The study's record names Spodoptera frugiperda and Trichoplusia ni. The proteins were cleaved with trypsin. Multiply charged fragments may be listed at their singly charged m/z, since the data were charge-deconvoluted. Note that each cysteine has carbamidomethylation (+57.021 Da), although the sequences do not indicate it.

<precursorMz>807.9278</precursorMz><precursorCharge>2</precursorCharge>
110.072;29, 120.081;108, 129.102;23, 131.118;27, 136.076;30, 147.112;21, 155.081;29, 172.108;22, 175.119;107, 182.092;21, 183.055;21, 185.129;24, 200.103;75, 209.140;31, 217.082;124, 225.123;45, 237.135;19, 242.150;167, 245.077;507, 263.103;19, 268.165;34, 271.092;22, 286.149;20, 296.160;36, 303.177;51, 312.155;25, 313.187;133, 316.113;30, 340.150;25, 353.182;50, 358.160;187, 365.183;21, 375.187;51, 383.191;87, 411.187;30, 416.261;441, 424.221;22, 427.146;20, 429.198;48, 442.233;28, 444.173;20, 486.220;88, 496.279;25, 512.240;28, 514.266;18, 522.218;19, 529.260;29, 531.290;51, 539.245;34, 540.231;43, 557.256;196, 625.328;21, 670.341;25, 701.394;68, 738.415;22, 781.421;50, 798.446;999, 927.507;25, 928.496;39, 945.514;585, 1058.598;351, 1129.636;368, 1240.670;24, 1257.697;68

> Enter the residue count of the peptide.
Number of residues: 15.

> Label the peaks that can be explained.
* 175.119 = y1 +R
* 303.177 = y3 +GA
* 416.261 = y4 +I
* 531.290 = y5 +D
* 701.394 = y7 +GI
* 798.446 = y8 +P
* 945.514 = y9 +F
* 1058.598 = y10 +L
* 1129.636 = y11 +A
* 1257.697 = y12 +Q
* 245.077 = b2 +DE
* 358.160 = b3 +L
* 486.220 = b4 +Q
* 557.256 = b5 +A
* 670.341 = b6 +L
* 286.149 = y3-17
* 514.266 = y5-17
* 781.421 = y8-17
* 927.507 = y9-18
* 928.496 = y9-17
* 1240.670 = y12-17
* 340.150 = b3-18
* 539.245 = b5-18
* 540.231 = b5-17
* 217.082 = a2
* 529.260 = a5
* 155.081 = int(PG)
* 172.108 = int(QA-28)
* 185.129 = int(AL)
* 200.103 = int(QA)
* 242.150 = int(LQ)
* 268.165 = int(PGI)
* 313.187 = int(LQA)
* 383.191 = int(PGID)
* 442.233 = int(ELQA)
* 496.279 = int(PGIDI)
* 120.081 = F immonium

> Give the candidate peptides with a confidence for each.
DELQALFPGIDIGAR - 99%

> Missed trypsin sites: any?
None were missed.

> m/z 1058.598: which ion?
That's y10 at m/z 1058.598, in other words the last 10 residues (LFPGIDIGAR), charge 1+.

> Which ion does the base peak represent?
The signal at m/z 798.446 corresponds to y8, namely the last 8 residues (PGIDIGAR), charge 1+.

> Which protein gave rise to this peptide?
MICOS complex subunit MIC60 (SFRICE_016623, A0A2H1V2V6, Spodoptera frugiperda), residues 47 to 61; number of other genes with the same peptide: 2.